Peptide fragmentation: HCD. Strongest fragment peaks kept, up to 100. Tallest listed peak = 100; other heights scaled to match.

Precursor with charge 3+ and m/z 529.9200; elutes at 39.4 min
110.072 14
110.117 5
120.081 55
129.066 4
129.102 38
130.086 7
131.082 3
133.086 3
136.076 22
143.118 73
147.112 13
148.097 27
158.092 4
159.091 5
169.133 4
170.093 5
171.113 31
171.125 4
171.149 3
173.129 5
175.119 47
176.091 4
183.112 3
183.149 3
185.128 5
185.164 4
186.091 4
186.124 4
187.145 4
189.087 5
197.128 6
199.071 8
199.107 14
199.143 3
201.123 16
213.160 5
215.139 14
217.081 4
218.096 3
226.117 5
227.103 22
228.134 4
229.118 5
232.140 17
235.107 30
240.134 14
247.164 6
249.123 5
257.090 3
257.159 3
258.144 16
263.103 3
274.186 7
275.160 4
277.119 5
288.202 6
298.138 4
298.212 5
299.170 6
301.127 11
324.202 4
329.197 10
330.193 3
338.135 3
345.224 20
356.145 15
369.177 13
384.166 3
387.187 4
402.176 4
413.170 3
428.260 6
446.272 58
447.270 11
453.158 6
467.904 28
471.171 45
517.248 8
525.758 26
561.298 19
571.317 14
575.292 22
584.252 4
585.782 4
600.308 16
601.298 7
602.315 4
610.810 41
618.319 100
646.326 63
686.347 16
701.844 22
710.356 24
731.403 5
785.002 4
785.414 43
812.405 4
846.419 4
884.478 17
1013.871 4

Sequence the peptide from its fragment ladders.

Converting the precursor at m/z 529.9200 (3+) to neutral mass gives 1586.738 Da.

Here is the y series, read from the C-terminus and starting from water plus a proton (19.018):
y1 175.119: +156.101 = R
y2 274.186: +99.067 = V
y3 345.224: +71.038 = A
y4 446.272: +101.048 = T
y5 561.298: +115.026 = D
y6 618.319: +57.021 = G
y7 731.403: +113.084 = L/I
From the last y ion to the whole peptide (MH+): 856.34 = an unread stretch

b series (read from the N-terminus; start 1.007, a proton):
b2 171.113: +170.106 = a gap that fits A + V, or G + L/I (order open)
b3 258.144: +87.031 = S
b4 387.187: +129.043 = E

From b 387.187, y 731.403 and the neutral mass: 470.16 = an unread stretch

That gives <gap 170.106>SE<gap 470.16>LGDTAVR; these steps do not settle the rest. Leu and Ile weigh the same, so both are written L.

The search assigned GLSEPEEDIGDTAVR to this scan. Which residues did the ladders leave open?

170.106 = GL (calculated 170.106)
470.16 = PEED (calculated 470.165)
Its calculated mass is 1586.742 Da, and the precursor gives 1586.738.

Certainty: 99%
Matched peaks: 143.12 a(2); 158.09 y(1)-NH3; 171.11 b(2); 175.12 y(1); 240.13 b(3)-H2O; 257.16 y(2)-NH3; 258.14 b(3); 274.19 y(2); 338.14 int EPE-H2O; 345.22 y(3); 356.15 int EPE; 369.18 b(4)-H2O; 387.19 b(4); 428.26 y(4)-H2O; 446.27 y(4); 471.17 int PEED; 561.30 y(5); 584.25 int PEEDI; 600.31 y(6)-H2O; 618.32 y(6); 731.40 y(7)